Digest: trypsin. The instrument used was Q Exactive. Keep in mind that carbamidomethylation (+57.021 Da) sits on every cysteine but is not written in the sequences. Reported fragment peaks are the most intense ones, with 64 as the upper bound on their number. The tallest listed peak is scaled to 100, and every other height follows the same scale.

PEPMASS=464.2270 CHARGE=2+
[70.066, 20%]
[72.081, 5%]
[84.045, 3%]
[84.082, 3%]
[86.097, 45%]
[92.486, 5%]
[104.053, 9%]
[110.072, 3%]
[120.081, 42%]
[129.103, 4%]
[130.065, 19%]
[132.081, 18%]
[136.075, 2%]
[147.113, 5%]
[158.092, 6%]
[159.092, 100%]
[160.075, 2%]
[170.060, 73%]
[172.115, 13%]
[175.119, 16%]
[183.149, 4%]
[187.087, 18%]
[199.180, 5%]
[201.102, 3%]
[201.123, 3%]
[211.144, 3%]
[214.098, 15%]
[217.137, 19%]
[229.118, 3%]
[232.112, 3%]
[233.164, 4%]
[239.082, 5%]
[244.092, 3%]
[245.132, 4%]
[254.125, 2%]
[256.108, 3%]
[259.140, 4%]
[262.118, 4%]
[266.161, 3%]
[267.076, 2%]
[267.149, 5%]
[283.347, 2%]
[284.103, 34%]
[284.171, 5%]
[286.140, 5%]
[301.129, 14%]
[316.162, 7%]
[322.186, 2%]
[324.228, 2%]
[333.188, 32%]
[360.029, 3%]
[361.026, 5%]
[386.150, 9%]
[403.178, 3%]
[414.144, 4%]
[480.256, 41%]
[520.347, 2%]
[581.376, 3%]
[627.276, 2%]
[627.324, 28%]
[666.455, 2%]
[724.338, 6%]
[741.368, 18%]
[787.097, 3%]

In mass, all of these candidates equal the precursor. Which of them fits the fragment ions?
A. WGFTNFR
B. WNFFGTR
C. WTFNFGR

(B)

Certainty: secure, 99%
Marked peaks: {"y1": 175.12, "y3": 333.19, "y4": 480.26, "y5": 627.32, "y6": 741.37, "b2": 301.13, "y1-NH3": 158.09, "y2-NH3": 259.14, "y3-NH3": 316.16, "y6-NH3": 724.34, "b2-NH3": 284.10, "NF internal": 262.12, "Imm-F": 120.08, "Imm-W": 159.09}